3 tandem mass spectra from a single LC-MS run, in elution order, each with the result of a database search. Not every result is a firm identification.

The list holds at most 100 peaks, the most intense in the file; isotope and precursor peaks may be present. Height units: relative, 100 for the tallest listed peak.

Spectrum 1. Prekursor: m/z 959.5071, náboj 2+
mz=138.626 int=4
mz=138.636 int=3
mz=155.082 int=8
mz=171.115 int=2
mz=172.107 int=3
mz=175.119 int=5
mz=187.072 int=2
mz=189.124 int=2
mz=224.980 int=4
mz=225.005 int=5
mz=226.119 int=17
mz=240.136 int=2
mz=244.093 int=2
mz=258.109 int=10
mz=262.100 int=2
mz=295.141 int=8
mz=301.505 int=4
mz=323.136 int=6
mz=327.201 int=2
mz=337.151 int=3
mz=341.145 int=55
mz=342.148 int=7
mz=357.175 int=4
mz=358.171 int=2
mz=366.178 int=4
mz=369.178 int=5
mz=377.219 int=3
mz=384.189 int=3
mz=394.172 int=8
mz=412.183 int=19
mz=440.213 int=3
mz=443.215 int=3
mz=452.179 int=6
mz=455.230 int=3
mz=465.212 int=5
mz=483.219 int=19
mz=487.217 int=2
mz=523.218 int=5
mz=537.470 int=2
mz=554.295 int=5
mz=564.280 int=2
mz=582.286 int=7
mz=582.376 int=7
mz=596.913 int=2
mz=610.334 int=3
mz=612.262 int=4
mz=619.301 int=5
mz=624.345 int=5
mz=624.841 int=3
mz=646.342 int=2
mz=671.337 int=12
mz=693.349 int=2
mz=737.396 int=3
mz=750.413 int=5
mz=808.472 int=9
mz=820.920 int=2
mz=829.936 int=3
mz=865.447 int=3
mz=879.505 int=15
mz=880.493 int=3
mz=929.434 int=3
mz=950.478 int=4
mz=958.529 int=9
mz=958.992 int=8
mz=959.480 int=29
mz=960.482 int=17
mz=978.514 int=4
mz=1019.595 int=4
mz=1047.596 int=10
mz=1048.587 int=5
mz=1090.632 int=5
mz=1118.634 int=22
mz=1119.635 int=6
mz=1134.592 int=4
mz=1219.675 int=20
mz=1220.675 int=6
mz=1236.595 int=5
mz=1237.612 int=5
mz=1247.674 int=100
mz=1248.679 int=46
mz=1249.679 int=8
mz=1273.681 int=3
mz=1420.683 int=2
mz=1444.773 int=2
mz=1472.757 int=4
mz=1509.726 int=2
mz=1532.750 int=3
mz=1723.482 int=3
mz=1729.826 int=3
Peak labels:
189.124 y2
671.337 y8
171.115 b2
327.201 b4
582.376 b6
808.472 b8
879.505 b9
1047.596 b11
1118.634 b12
1247.674 b13
624.345 b13 2+
1472.757 b16
829.936 b18 2+
865.447 b19 2+
820.920 b18-H2O 2+
1019.595 a11
1090.632 a12
1219.675 a13
226.119 int(PGA)
240.136 int(APA)
244.093 int(GAD)
258.109 int(ADA)
341.145 int(PGAD)
357.175 int(DAAV)
369.178 int(EAPA)
412.183 int(PGADA)
483.219 int(PGADAA)
342.148 int(PGAD) iso1
1119.635 b12 iso1
1220.675 a13 iso1
1248.679 b13 iso1
1249.679 b13 iso2
First choice: LGVGVRPEAPAAEPGADAAVA
Chance of being right: 99%
Could also be: none in contention

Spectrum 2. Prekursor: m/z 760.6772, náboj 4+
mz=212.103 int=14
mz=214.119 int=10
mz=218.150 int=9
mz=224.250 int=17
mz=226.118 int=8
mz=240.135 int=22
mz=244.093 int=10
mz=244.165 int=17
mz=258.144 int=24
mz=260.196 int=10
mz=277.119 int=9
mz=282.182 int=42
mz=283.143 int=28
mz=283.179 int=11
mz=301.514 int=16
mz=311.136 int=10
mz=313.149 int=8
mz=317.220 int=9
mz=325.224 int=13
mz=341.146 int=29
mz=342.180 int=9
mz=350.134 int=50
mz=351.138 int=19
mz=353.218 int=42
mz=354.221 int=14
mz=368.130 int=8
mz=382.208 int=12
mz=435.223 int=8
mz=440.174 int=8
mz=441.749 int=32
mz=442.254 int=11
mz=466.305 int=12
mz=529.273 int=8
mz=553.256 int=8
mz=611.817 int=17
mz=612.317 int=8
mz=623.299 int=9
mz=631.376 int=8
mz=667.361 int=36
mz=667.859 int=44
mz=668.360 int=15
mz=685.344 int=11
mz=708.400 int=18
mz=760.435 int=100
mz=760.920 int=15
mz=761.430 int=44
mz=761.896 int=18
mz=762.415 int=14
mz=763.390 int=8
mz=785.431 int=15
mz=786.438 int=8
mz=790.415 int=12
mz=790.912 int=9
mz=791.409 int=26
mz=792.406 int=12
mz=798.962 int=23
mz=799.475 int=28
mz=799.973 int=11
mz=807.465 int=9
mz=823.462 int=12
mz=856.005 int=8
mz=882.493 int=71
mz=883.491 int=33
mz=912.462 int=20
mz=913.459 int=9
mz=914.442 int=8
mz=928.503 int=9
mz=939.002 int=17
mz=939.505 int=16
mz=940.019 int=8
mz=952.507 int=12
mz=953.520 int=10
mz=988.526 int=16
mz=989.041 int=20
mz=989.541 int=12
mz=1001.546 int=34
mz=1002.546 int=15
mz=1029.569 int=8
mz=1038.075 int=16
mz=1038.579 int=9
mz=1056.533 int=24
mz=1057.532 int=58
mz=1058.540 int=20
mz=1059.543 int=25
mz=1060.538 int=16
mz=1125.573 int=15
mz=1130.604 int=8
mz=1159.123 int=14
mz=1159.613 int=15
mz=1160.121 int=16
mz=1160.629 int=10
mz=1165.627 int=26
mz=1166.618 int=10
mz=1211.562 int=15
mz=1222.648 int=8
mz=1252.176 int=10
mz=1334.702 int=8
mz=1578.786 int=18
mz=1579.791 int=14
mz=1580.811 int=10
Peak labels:
218.150 y2
317.220 y3
631.376 y7
791.409 y8
1001.546 y10
1578.786 y15
939.002 y17 2+
988.526 y18 2+
1038.075 y19 2+
1130.604 y21 2+
1159.123 y22 2+
258.144 b3
1029.569 y19-NH3 2+
240.135 b3-H2O
792.406 y8 iso1
939.505 y17 2+ iso1
1002.546 y10 iso1
1038.579 y19 2+ iso1
1579.791 y15 iso1
First choice: SVAPALALGNAVVLK(cam)PHQNTPIC(cam)GGSLVAK
Chance of being right: 25%
Could also be: SVAPALALGNAVVLKPH(cam)QNTPIC(cam)GGSLVAK 10%

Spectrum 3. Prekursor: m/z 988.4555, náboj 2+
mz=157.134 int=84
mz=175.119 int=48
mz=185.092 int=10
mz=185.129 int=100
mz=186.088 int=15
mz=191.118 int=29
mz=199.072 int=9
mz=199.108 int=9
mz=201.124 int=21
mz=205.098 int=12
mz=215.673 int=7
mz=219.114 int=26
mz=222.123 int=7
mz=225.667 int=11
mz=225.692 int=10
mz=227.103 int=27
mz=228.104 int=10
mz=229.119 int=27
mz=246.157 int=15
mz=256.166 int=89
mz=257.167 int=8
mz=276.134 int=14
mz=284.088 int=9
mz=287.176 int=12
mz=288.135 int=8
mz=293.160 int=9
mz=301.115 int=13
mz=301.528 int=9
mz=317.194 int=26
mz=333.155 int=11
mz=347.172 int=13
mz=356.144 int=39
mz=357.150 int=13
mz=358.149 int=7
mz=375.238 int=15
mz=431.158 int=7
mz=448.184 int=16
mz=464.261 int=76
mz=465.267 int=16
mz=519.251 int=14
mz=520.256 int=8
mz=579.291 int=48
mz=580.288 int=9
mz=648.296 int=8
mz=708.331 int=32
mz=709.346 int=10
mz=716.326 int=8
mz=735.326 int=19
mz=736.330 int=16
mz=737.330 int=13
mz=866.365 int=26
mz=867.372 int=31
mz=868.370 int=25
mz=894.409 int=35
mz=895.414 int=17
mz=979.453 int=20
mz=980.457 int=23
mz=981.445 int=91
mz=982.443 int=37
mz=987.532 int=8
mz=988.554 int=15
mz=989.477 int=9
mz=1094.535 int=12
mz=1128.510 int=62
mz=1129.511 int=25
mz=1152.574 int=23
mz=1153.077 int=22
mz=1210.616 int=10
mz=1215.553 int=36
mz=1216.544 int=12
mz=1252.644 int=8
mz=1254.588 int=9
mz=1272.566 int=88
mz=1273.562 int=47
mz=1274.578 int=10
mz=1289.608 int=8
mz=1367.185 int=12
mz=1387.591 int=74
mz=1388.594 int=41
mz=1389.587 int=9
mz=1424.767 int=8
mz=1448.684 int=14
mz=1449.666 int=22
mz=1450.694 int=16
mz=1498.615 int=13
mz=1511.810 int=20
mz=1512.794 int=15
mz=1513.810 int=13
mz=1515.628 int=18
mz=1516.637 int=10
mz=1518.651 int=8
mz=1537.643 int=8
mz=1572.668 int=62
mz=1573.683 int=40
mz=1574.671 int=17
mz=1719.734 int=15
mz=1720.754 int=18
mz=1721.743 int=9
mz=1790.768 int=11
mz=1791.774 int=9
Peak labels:
175.119 y1
246.157 y2
317.194 y3
464.261 y4
579.291 y5
708.331 y6
894.409 y7
981.445 y8
1128.510 y9
1215.553 y10
1272.566 y11
1387.591 y12
1572.668 y14
1719.734 y15
1790.768 y16
185.129 b2
256.166 b3
1498.615 y13-NH3
157.134 a2
186.088 int(GQ)
191.118 int(AF-CO)
205.098 int(FG)
219.114 int(AF)
276.134 int(AFG)
301.115 int(GQD)
333.155 int(FGQ)
431.158 int(WED)
448.184 int(FGQD)
257.167 b3 iso1
465.267 y4 iso1
895.414 y7 iso1
982.443 y8 iso1
1129.511 y9 iso1
1273.562 y11 iso1
1388.594 y12 iso1
1389.587 y12 iso2
1573.683 y14 iso1
1791.774 y16 iso1
First choice: AIAFGQDGSFSWEDFAAR via the M+1 peak
Chance of being right: 99%
Could also be: none in contention

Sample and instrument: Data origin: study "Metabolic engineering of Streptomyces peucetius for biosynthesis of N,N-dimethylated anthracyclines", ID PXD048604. The sample originates from Streptomyces peucetius subsp. caesius. The proteins had been digested by trypsin. Instrument = Q Exactive HF; fragmentation = HCD.